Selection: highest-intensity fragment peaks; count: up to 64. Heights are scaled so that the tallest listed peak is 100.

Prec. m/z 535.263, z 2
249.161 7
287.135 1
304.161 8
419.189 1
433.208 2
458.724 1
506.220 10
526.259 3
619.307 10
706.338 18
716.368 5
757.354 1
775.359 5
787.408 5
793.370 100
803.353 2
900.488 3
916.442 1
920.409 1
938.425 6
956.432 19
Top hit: LYSSLSDER [99%]
Backbone bonds with an ion: 7 of 8
Neutral mass: 1068.511 Da
Order not fixed by the main ion series: E8-R9
Annotation:
a2: 249.16
y2-NH3: 287.14
y2: 304.16
y3: 419.19
b4-H2O: 433.21
y4: 506.22
precursor-H2O^2: 526.26
y5: 619.31
y6: 706.34
y7-H2O: 775.36
y7: 793.37
y8-H2O: 938.43
y8: 956.43

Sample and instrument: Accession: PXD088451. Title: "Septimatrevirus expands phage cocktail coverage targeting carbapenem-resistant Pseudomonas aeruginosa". The digesting enzyme was trypsin. Instrument of acquisition: timsTOF HT.